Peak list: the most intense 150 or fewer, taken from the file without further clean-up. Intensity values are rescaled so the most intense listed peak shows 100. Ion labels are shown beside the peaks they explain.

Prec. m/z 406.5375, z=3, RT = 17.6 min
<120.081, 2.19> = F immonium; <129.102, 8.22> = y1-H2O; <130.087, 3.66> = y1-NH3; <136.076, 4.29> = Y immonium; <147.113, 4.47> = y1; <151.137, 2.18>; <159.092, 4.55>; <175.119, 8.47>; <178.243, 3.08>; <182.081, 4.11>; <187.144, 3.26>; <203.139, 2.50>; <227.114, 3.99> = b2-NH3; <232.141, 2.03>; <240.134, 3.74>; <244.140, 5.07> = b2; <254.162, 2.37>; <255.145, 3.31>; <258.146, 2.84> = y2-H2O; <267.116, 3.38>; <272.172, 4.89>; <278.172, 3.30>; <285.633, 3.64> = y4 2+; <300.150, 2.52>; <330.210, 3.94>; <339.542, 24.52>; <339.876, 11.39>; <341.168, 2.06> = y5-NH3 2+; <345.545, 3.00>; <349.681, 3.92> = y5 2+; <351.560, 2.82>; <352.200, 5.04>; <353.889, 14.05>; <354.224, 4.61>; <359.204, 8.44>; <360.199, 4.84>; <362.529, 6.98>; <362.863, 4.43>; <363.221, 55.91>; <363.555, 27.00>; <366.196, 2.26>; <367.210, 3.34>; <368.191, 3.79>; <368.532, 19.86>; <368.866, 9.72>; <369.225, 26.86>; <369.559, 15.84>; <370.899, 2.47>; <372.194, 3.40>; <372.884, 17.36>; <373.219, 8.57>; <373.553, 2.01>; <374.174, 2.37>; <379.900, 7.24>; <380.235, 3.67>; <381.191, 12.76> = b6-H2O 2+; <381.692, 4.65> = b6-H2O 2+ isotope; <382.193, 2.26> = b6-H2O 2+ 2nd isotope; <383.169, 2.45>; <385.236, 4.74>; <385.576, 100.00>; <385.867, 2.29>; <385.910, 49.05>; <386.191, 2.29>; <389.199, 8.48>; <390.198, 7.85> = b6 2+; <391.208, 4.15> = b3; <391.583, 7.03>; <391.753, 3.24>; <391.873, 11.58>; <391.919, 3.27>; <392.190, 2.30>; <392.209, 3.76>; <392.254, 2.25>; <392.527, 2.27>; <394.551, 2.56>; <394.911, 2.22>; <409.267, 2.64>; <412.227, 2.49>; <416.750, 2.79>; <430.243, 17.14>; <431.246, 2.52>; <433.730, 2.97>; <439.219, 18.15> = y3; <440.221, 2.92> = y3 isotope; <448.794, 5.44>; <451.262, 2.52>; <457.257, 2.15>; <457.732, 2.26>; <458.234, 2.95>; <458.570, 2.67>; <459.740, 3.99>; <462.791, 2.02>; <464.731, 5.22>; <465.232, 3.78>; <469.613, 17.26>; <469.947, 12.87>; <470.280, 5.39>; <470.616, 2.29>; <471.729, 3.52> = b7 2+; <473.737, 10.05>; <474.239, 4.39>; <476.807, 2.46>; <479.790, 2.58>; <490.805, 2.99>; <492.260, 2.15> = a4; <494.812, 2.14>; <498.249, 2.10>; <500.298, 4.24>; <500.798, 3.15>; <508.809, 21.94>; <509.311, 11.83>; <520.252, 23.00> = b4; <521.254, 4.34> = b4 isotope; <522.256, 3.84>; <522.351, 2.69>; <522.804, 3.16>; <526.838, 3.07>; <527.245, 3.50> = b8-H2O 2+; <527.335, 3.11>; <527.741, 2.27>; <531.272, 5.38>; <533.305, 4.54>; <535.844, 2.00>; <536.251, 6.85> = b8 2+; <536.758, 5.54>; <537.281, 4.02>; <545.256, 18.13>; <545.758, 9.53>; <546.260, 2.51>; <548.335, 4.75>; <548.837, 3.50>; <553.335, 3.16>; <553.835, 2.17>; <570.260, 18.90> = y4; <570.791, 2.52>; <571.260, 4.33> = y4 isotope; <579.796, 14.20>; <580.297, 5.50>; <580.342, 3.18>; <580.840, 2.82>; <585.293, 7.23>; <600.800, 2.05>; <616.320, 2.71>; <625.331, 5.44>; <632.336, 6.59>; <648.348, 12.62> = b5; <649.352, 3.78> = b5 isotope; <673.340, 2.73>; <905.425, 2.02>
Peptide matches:
* SRFEKMYEK (0.99)
Calculated monoisotopic mass: 1216.5910 Da; Precursor mass error: -0.3 ppm; Matched intensity: 17%; Bond coverage: 7 of 8; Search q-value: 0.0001; Observed mass: 1216.591 Da; Order taken from the database: S1-R2

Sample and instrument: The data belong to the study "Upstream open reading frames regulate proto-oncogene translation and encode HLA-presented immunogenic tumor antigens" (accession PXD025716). Organism of origin: Homo sapiens. Recorded for this sample: material: CD34-enriched hematopoietic progenitor cells from mobilized blood; clinical group: benign (no hematological malignancy); extract: HLA class I peptides (W6/32 immunoaffinity); method: nano-LC-MS/MS, Orbitrap Fusion Lumos, CID, positive. Protease digestion: not performed. Acquired with CID fragmentation.